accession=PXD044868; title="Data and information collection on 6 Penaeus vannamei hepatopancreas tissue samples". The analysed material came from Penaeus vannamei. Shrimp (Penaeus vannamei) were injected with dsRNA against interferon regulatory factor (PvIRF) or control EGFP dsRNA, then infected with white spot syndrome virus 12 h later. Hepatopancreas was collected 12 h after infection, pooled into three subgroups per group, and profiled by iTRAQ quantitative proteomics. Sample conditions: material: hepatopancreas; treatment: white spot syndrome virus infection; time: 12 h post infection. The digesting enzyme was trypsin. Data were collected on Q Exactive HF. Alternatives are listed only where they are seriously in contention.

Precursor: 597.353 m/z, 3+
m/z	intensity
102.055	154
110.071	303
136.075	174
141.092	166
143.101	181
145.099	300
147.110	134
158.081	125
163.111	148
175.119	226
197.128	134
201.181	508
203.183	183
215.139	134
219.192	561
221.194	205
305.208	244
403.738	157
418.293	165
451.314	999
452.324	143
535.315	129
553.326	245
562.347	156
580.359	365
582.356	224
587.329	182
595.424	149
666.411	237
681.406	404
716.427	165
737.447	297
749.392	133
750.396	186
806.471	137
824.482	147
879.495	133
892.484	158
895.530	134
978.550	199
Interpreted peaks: 102.06 = immonium E; 451.31 = y1; 535.32 = b2-H2O; 553.33 = b2; 562.35 = y2-H2O; 580.36 = y2; 666.41 = b3; 681.41 = y3; 737.45 = b4; 806.47 = b5-H2O; 824.48 = b5; 895.53 = precursor²⁺; 978.55 = b7-H2O
Call: (+304.21)-FTIASATLTEK(+304.21)
ID confidence: 99%
Alternatives: none
Modifications: an iTRAQ 8-plex tag on the N-terminus and an iTRAQ 8-plex tag on K11; Chemical formula: C67[13C]14H136N18[15N]2O24; Calculated monoisotopic mass: 1789.0447 Da; Protein match: Heat shock protein (C7M84_002199, A0A3R7MCL9); Species: Penaeus vannamei; Neutral mass: 1789.037 Da; Residues whose order the peaks leave open: F1-T2, A6-L8